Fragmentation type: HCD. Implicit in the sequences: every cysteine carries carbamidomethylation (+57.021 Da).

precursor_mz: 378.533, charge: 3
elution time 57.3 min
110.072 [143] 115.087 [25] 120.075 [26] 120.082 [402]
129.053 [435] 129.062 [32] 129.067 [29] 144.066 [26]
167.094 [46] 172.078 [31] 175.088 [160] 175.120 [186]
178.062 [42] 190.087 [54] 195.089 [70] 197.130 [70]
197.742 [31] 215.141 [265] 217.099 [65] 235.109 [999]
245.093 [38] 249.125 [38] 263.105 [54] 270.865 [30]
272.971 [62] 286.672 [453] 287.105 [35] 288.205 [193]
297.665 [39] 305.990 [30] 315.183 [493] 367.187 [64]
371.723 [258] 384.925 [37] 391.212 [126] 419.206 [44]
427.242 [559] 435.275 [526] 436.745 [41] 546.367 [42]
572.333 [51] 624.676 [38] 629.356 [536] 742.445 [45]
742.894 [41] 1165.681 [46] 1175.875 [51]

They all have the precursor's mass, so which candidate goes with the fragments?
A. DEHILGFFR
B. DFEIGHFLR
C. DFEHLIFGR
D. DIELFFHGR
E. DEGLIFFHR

The answer is B, DFEIGHFLR. The b and y ions that match come to 1 for A, 10 for B, 4 for C, 1 for D and 1 for E.

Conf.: 0.99
Matched peaks:
175.120 y(1)
288.205 y(2)
435.275 y(3)
572.333 y(4)
286.672 y(4)^2+
629.356 y(5)
315.183 y(5)^2+
742.445 y(6)
371.723 y(6)^2+
263.105 b(2)
427.242 y(7)-H2O^2+
245.093 b(2)-H2O
235.109 a(2)
167.094 internal GH-CO
195.089 internal GH
110.072 Imm-H
120.082 Imm-F